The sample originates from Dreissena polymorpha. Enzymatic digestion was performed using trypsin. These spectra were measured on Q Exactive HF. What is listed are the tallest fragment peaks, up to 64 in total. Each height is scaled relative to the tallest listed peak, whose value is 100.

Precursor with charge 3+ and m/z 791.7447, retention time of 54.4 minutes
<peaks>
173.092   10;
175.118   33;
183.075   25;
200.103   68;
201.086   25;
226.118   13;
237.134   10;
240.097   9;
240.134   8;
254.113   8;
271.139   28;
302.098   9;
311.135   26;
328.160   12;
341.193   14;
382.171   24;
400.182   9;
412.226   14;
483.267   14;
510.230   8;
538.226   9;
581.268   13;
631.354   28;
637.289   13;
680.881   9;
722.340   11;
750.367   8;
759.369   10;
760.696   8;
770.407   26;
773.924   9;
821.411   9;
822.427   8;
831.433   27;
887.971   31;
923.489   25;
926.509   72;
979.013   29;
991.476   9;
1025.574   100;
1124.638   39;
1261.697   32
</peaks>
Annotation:
341.19 → y3 +GHK
412.23 → y4 +A
483.27 → y5 +A
770.41 → y8 +SSL
926.51 → y10 +GV
1025.57 → y11 +V
1124.64 → y12 +V
1261.70 → y13 +H
631.35 → y13^2
680.88 → y14^2 +V
773.92 → y16^2 +AD
831.43 → y17^2 +D
887.97 → y18^2 +I
923.49 → y19^2 +A
201.09 → b2 +EA
400.18 → b4 +AQ
822.43 → y17-18^2
979.01 → y20-17^2
183.08 → b2-18
254.11 → b3-18
382.17 → b4-18
510.23 → b5-18
581.27 → b6-18
173.09 → a2
200.10 → int(AQ)
237.13 → int(VH)
271.14 → int(AAQ)
302.10 → int(DAD)
328.16 → int(AQQ)
Suggested sequence: EAAQQAIDADVHVVGVSSLAAGHK (prob. 0.99)
Mods: none | Calculated mass: 2372.2084 Da | Error: +1.6 ppm | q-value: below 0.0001 | Protein match: methylmalonyl-CoA mutase (DPMN_058799, A0A9D4C2V9) | Protein's organism: Dreissena polymorpha | Measured neutral mass: 2372.212 Da